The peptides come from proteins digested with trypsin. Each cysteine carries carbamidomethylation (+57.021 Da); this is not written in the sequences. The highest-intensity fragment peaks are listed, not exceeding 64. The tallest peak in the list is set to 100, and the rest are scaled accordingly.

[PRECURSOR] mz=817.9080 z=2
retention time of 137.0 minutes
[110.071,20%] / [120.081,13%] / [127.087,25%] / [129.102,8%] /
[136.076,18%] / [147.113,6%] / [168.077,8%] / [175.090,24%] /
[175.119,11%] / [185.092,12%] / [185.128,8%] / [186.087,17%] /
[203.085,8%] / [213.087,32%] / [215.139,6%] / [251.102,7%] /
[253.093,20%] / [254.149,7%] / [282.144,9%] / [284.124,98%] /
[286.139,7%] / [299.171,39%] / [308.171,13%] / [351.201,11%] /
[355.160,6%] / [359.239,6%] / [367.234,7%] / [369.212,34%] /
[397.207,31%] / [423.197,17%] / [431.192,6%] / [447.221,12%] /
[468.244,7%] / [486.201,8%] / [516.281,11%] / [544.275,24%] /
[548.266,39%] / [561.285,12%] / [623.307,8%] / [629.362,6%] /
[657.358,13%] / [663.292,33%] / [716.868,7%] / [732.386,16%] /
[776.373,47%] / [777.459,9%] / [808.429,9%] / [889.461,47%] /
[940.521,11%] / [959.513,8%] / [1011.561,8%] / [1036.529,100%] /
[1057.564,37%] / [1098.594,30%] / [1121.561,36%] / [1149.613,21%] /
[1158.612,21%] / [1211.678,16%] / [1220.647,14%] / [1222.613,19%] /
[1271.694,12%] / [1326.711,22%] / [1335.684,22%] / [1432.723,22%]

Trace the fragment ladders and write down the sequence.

For precursor m/z 817.9080 and charge 2+: neutral mass 1633.801 Da.

For the y series, read from the C-terminus and start from water plus a proton (19.018):
y1 147.113: +128.095 = K
y 447.221: +300.108 = a gap that may be H + Y, or N + W (this step gives no order)
y 548.266: +101.045 = T
y 663.292: +115.026 = D
y 776.373: +113.081 = L/I
y 889.461: +113.088 = L/I
y 1036.529: +147.068 = F
y 1149.613: +113.084 = L/I
y 1220.647: +71.034 = A
y 1335.684: +115.037 = D
y 1432.723: +97.039 = P
Going from the last y ion to the whole peptide (MH+): 202.09 = a gap that may be A + M, or T + T (this step gives no order)

We read the b series from the N-terminus, starting from a proton (1.007):
b2 203.085: +202.078 = a gap that may be A + M, or D + S, or T + T (this step gives no order)
b 486.201: +283.116 = a gap that may be P + W (this step gives no order)

These steps get as far as [202.078]PDALFLLDT[300.108]K, leaving the gaps open. Leu and Ile weigh the same, so both are written L.

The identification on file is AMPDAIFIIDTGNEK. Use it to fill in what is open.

202.078 Da is AM, whose residues add up to 202.078.
300.108 Da is GNE, whose residues add up to 300.107.
Peptide mass: 1633.802 Da (calculated).

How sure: 0.99
Identified fragments: 1036.529 is y9+; 284.124 is int PDA; 776.373 is y7+; 889.461 is y8+; 548.266 is y5+; 663.292 is y6+; 397.207 is int PDAI; 544.275 is int PDAIF; 175.090 is a2+; 1335.684 is y12+; 1432.723 is y13+; 1149.613 is y10+; 1220.647 is y11+; 120.081 is immonium F; 657.358 is int PDAIFI; 447.221 is y4+; 129.102 is y1-H2O+; 486.201 is b5+; 203.085 is b2+; 716.868 is y13++; 147.113 is y1+